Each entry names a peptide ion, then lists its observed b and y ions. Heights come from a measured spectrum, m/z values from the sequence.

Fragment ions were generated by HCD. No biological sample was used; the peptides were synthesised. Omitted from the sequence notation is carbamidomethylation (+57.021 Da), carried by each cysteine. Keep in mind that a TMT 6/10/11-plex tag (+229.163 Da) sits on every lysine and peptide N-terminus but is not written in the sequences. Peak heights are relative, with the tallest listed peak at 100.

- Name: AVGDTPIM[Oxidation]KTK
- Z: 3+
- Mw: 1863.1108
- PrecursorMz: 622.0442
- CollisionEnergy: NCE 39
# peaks
1. 301.207|50 [b1]
2. 376.276|44 [y1]
3. 400.276|27 [b2]
4. 417.794|12 [y3++]
5. 457.297|11 [b3]
6. 477.323|23 [y2]
7. 491.312|4 [y4++]
8. 572.324|100 [b4]
9. 596.380|12 [y6++]
10. 646.904|13 [y7++]
11. 673.372|36 [b5]
12. 694.405|3 [b9++]
13. 732.928|4 [y9++]
14. 744.928|3 [b10++]
15. 782.463|3 [y10++]
16. 834.581|7 [y3]
17. 883.509|7 [b7]

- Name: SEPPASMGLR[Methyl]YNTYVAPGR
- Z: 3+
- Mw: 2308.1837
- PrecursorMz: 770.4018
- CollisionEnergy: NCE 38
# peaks
1. 175.119|38 [y1]
2. 317.202|32 [b1]
3. 329.193|38 [y3]
4. 400.230|21 [y4]
5. 446.245|100 [b2]
6. 499.299|11 [y5]
7. 543.298|16 [b3]
8. 635.345|5 [b10++]
9. 662.362|18 [y6]
10. 690.873|3 [y12++]
11. 711.387|13 [b5]
12. 756.393|16 [y13++]
13. 763.410|16 [y7]
14. 773.898|7 [b12++]
15. 798.419|23 [b6]
16. 799.909|5 [y14++]
17. 824.422|16 [b13++]
18. 835.428|4 [y15++]
19. 877.453|20 [y8]
20. 883.954|21 [y16++]
21. 905.953|24 [b14++]
22. 929.460|6 [b7]
23. 932.480|91 [y17++]
24. 955.488|24 [b15++]
25. 986.481|18 [b8]
26. 991.006|23 [b16++]
27. 997.002|5 [y18++]
28. 1040.516|38 [y9]
29. 1068.043|16 [b18++]
30. 1099.566|7 [b9]

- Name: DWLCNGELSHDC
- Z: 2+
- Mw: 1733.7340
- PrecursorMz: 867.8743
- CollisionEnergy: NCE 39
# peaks
1. 179.048|19 [y1]
2. 294.075|13 [y2]
3. 345.197|100 [b1]
4. 431.134|36 [y3]
5. 518.166|14 [y4]
6. 531.276|64 [b2]
7. 631.250|5 [y5]
8. 644.361|66 [b3]
9. 804.391|29 [b4]
10. 918.434|15 [b5]
11. 975.456|31 [b6]
12. 1104.498|52 [b7]
13. 1217.582|13 [b8]
14. 1304.614|5 [b9]

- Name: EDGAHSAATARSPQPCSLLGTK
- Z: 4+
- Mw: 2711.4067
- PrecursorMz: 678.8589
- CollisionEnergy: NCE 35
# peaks
1. 359.213|5 [b1]
2. 370.182|27 [b5++]
3. 376.276|40 [y1]
4. 413.698|27 [b6++]
5. 449.217|11 [b7++]
6. 474.240|15 [b2]
7. 477.323|15 [y2]
8. 484.735|10 [b8++]
9. 531.261|12 [b3]
10. 534.345|100 [y3]
11. 535.259|4 [b9++]
12. 536.936|19 [b14+++]
13. 552.818|3 [y8++]
14. 569.287|4 [b15+++]
15. 602.298|45 [b4]
16. 622.630|5 [b16+++]
17. 647.429|44 [y4]
18. 648.828|7 [b11++]
19. 651.641|4 [b17+++]
20. 739.357|9 [b5]
21. 760.513|7 [y5]
22. 804.900|61 [b14++]
23. 822.459|7 [y13++]
24. 847.545|11 [y6]
25. 872.982|11 [y14++]
26. 908.501|24 [y15++]
27. 944.020|12 [y16++]
28. 968.464|15 [b8]
29. 976.958|12 [b17++]
30. 987.536|25 [y17++]
31. 1033.500|8 [b18++]
32. 1104.628|8 [y8]

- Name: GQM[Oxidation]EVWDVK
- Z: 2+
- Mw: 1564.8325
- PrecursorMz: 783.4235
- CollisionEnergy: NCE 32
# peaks
1. 287.192|11 [b1]
2. 376.276|38 [y1]
3. 415.250|16 [b2]
4. 475.344|100 [y2]
5. 562.286|3 [b3]
6. 590.371|17 [y3]
7. 691.328|10 [b4]
8. 776.450|31 [y4]
9. 790.397|10 [b5]
10. 875.519|14 [y5]
11. 976.476|4 [b6]
12. 1004.561|9 [y6]
13. 1091.503|27 [b7]
14. 1190.571|6 [b8]
15. 1279.655|1 [y8]

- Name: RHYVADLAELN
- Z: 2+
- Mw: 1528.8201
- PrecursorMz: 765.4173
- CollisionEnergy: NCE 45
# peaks
1. 133.061|17 [y1]
2. 246.145|2 [y2]
3. 386.271|11 [b1]
4. 428.753|10 [b5++]
5. 486.267|100 [b6++]
6. 523.330|3 [b2]
7. 542.809|7 [b7++]
8. 578.327|3 [b8++]
9. 686.394|3 [b3]
10. 785.462|1 [b4]
11. 856.499|2 [b5]
12. 971.526|15 [b6]
13. 1084.610|1 [b7]

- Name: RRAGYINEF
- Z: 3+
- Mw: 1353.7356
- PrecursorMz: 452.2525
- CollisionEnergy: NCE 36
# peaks
1. 166.086|71 [y1]
2. 193.639|5 [b1++]
3. 335.719|10 [b4++]
4. 386.271|5 [b1]
5. 417.251|58 [b5++]
6. 473.793|30 [b6++]
7. 530.814|100 [b7++]
8. 595.336|15 [b8++]
9. 833.494|6 [b5]

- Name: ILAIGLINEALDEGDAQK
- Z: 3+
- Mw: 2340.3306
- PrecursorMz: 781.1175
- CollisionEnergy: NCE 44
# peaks
1. 343.254|24 [b1]
2. 376.276|38 [y1]
3. 456.338|30 [b2]
4. 504.334|16 [y2]
5. 527.375|58 [b3]
6. 575.371|25 [y3]
7. 640.460|27 [b4]
8. 690.398|6 [y4]
9. 697.481|100 [b5]
10. 747.420|17 [y5]
11. 810.565|60 [b6]
12. 876.462|7 [y6]
13. 923.649|10 [b7]
14. 991.489|8 [y7]
15. 1037.692|4 [b8]
16. 1104.573|3 [y8]
17. 1166.735|2 [b9]
18. 1175.611|1 [y9]

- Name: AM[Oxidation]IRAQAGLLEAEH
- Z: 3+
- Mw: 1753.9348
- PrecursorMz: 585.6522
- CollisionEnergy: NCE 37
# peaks
1. 156.077|100 [y1]
2. 285.119|7 [y2]
3. 301.207|3 [b1]
4. 356.156|6 [y3]
5. 448.243|1 [b2]
6. 485.199|2 [y4]
7. 522.795|4 [b8++]
8. 579.337|12 [b9++]
9. 598.283|1 [y5]
10. 635.879|9 [b10++]
11. 700.400|21 [b11++]
12. 735.919|8 [b12++]
13. 800.440|5 [b13++]

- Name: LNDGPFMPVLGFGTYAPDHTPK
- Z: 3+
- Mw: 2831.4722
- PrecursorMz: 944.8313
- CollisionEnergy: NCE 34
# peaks
1. 343.254|13 [b1]
2. 356.221|7 [y4++]
3. 376.276|14 [y1]
4. 462.261|26 [y6++]
5. 473.328|100 [y2]
6. 497.780|17 [y7++]
7. 572.324|38 [b3]
8. 574.376|25 [y3]
9. 579.311|7 [y8++]
10. 629.346|13 [b4]
11. 629.835|7 [y9++]
12. 658.346|12 [y10++]
13. 711.435|19 [y4]
14. 731.880|7 [y11++]
15. 760.391|7 [y12++]
16. 816.933|6 [y13++]
17. 826.462|4 [y5]
18. 873.467|45 [b6]
19. 914.993|7 [y15++]
20. 923.515|61 [y6]
21. 994.552|16 [y7]
22. 1004.507|97 [b7]
23. 1131.085|10 [y19++]
24. 1157.615|10 [y8]
25. 1180.583|6 [b20++]
26. 1200.628|26 [b9]
27. 1313.713|20 [b10]
28. 1315.684|10 [y10]
29. 1370.734|9 [b11]
30. 1519.774|9 [y12]
31. 1574.824|4 [b13]

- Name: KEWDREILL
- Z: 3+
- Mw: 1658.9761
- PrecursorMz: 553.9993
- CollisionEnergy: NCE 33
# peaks
1. 132.102|28 [y1]
2. 245.186|29 [y2]
3. 294.218|13 [b1++]
4. 358.739|44 [b2++]
5. 451.779|13 [b3++]
6. 487.313|6 [y4]
7. 509.292|100 [b4++]
8. 587.343|6 [b5++]
9. 651.864|16 [b6++]
10. 708.406|43 [b7++]
11. 758.441|7 [y6]
12. 764.948|35 [b8++]
13. 944.520|21 [y7]
14. 1073.563|9 [y8]

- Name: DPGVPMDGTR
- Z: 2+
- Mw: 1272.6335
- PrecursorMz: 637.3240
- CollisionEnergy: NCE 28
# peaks
1. 175.119|10 [y1]
2. 276.167|1 [y2]
3. 333.188|100 [y3]
4. 345.197|89 [b1]
5. 442.250|1 [b2]
6. 448.215|3 [y4]
7. 499.271|4 [b3]
8. 598.340|33 [b4]
9. 676.308|13 [y6]
10. 826.433|3 [b6]
11. 832.398|1 [y8]
12. 929.451|67 [y9]
13. 941.460|45 [b7]
14. 998.481|2 [b8]
15. 1099.529|3 [b9]